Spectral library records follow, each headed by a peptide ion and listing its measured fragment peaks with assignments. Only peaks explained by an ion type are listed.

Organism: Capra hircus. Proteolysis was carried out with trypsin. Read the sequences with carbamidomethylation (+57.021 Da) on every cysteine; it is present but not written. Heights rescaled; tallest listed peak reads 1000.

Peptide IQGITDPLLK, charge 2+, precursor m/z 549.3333
(856.509,138)[y(8)] (686.404,39)[y(6)] (585.355,71)[y(5)] (540.805,40)[parent-NH3 2+] (492.786,60)[y(9) 2+] (484.278,76)[y(9)-NH3 2+] (470.332,246)[y(4)] (324.227,51)[internal PLL]
(299.169,69)[b(3)] (284.174,112)[y(5)-H2O 2+] (242.150,182)[b(2)] (225.125,119)[b(2)-NH3] (147.112,146)[y(1)] (130.085,111)[y(1)-NH3] (101.071,54)[imm Q] (86.097,1000)[imm L/I]
Reliability: 99%

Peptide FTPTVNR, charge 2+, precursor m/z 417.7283
(586.329,888)[y(5)] (569.306,29)[y(5)-NH3] (489.276,224)[y(4)] (408.722,32)[parent-H2O 2+] (388.229,137)[y(3)] (371.202,16)[y(3)-NH3] (344.188,20)[y(6) 2+] (335.186,11)[y(6)-H2O 2+]
(293.669,1000)[y(5) 2+] (289.161,31)[y(2)] (284.663,14)[y(5)-H2O 2+] (249.122,192)[b(2)] (221.128,510)[a(2)] (199.107,67)[internal TP] (181.097,43)[internal TP-H2O] (175.119,68)[y(1)]
(171.113,91)[internal TP-CO] (158.091,10)[y(1)-NH3] (157.108,11)[y(1)-H2O] (120.080,405)[imm F] (74.060,30)[imm T] (72.082,14)[imm V] (70.065,625)[imm P]
Reliability: 99%